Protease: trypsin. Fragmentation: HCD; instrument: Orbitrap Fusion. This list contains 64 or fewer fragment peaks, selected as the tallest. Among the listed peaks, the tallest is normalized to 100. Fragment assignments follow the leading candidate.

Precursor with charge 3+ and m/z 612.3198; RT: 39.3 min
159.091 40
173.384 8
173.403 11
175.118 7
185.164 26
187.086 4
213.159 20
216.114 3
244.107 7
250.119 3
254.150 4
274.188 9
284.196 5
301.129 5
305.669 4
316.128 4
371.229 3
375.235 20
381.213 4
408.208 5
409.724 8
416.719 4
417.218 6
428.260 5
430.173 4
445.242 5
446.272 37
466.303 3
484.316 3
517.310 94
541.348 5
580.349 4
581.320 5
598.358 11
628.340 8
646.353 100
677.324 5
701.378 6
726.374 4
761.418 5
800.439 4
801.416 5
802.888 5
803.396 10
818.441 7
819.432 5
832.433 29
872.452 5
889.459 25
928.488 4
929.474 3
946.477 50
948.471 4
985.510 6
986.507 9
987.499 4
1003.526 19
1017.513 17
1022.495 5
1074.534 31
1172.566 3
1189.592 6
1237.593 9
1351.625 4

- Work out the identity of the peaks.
  175.12 (y1), 274.19 (y2), 375.24 (y3), 446.27 (y4), 517.31 (y5), 646.35 (y6), 832.43 (y7), 416.72 (y7(2+)), 889.46 (y8), 946.48 (y9), 1017.51 (y10), 1074.53 (y11), 1237.59 (y12), 1351.63 (y13), 213.16 (b2), 284.20 (b3), 371.23 (b4), 484.32 (b5), 598.36 (b6), 761.42 (b7), 818.44 (b8), 1003.53 (b11), 1189.59 (b12), 428.26 (y4-18), 628.34 (y6-18), 408.21 (y7-17(2+)), 802.89 (y16-18(2+)), 803.40 (y16-17(2+)), 466.30 (b5-18), 580.35 (b6-18), 800.44 (b8-18), 801.42 (b8-17), 872.45 (b9-17), 928.49 (b10-18), 929.47 (b10-17), 985.51 (b11-18), 986.51 (b11-17), 1172.57 (b12-17), 185.16 (a2), 216.11 (GW-28 internal), 244.11 (GW internal), 301.13 (GGW internal), 316.13 (WE internal), 430.17 (GGWE internal), 159.09 (Imm-W)

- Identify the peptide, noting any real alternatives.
  #1 VLASLNYGAGGWEAATVR (prob. 99%)

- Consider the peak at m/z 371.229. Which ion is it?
  The ion b4 gives the peak at m/z 371.229; it corresponds to the first 4 residues (VLAS), charge 1+.

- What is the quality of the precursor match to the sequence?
  Referenced to the computed m/z of 612.3197, the error is +0.1 ppm.

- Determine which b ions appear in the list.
  b2, b3, b4, b5, b6, b7, b8, b11 and b12.